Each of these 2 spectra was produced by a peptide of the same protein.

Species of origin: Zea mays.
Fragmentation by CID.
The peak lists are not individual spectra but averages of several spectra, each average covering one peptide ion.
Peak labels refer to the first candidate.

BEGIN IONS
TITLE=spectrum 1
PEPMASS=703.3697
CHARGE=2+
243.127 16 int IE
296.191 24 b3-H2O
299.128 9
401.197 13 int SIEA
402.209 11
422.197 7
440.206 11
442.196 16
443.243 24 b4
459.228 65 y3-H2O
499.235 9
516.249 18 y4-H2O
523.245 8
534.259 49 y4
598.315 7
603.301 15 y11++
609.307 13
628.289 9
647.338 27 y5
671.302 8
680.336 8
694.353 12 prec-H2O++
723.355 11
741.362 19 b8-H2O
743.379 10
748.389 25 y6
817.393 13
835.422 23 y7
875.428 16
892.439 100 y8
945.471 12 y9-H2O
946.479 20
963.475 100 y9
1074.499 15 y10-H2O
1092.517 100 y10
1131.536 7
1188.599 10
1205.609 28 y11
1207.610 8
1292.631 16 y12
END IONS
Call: ISIEAGSTLGW[Oxidation]QK [0.99]

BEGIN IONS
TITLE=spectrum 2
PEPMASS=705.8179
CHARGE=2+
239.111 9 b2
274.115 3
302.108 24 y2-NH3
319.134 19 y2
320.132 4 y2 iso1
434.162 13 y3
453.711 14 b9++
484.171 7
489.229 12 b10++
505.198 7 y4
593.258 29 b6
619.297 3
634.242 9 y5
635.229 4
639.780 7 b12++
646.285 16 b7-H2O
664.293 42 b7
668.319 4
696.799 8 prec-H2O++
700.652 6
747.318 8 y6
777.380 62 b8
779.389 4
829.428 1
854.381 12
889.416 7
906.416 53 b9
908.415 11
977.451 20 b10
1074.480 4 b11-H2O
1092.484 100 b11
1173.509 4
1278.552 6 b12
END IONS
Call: HTPEGAALEADWN [0.99]

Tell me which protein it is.
Transketolase, chloroplastic (Q7SIC9).

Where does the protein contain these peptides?
HTPEGAALEADWN (311-323), ISIEAGSTLGWQK (622-634).

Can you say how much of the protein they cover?
The covered part amounts to 26 of 675 residues (4%).